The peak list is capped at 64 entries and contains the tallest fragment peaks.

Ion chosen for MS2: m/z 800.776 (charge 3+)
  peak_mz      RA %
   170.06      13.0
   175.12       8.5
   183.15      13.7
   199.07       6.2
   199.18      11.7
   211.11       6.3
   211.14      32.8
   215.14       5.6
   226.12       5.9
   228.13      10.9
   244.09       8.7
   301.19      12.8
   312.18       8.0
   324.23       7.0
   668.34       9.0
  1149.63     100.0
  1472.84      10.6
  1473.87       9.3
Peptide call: LNESEIIEPLIPSILANLEHR
Probability correct: 90%
Other candidates: none
Mods: none
Monoisotopic mass: 2399.3060 Da
Share of listed intensity explained: 77%
Observed mass: 2399.306 Da
Residues whose order the peaks leave open: L1-N2, E3-E8, P9-I11, P12-A16, N17-E19
Identified fragments: y10 = 1149.63 | int. PL = 211.14 | int. PL-CO = 183.15 | b2 = 228.13 | y13 = 1472.84 | y5 = 668.34 | int. NE = 244.09 | y1 = 175.12 | y2 = 312.18 | int. PLI = 324.23 | b2-NH3 = 211.11

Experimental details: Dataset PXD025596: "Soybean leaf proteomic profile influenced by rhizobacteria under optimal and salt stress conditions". Organism: Glycine max. Experimental condition: material: leaf; setting: growth chamber, vermiculite; time: 28 days after planting. The proteins were cleaved with trypsin. The mass spectrometer used for acquisition was Q Exactive HF.